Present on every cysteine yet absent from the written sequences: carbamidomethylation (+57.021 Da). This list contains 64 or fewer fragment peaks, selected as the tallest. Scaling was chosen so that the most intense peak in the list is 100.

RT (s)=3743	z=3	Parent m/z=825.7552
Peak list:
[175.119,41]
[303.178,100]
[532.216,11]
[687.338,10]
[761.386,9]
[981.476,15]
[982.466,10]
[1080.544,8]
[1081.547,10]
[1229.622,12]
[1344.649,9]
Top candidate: MERDGLVIVSEDRTLELTDAGR
Confidence: 0.90
Modifications: none
Chemical formula: C102H175N31O38S
Monoisotopic mass: 2474.2435 Da
Matched intensity: 78%
Backbone bonds with an ion: 6 of 21
Stretches of unproven order: M1-D4, G5-E11, R13-L15, E16-D19, A20-G21
What each peak is: {"y3": 303.18, "y1": 175.12, "b11": 1229.62, "b4": 532.22, "b12": 1344.65, "y7": 761.39}

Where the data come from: Organism: Microbacterium sp. The sample: strain: HG3. Proteolysis: trypsin. Measured on Q Exactive HF.